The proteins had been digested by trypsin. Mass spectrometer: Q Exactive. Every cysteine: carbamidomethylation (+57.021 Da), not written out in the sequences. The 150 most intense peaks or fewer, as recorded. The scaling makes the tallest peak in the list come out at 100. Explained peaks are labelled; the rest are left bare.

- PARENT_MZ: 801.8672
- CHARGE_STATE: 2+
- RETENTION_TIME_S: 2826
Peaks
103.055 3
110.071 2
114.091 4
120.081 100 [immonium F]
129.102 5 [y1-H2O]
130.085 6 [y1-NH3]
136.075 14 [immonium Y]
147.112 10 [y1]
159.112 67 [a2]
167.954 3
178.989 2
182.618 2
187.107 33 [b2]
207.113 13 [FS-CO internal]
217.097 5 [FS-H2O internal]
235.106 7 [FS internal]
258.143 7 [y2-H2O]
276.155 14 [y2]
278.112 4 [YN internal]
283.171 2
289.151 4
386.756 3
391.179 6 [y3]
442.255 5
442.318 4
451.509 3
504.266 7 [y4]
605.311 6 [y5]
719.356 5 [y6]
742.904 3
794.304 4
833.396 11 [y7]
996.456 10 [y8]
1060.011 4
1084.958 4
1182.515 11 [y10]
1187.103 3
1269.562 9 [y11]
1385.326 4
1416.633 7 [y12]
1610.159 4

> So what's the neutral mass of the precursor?
The calculation (m/z − 1.00728) × 2 returns 1601.720 Da.

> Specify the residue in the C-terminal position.
The residue is lysine (K).

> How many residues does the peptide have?
14 residues in total.

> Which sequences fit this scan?
SVFSGEYNNTLDEK
Confidence in the match: 99%
Other contenders: n/a

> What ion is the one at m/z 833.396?
At m/z 833.396: y7, corresponding to the last 7 residues (NNTLDEK), charge 1+.

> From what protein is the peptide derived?
Transcriptional regulator MraZ (mraZ, A0AA87TDV6, Treponema medium), residues 4 to 17.

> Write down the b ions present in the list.
b2.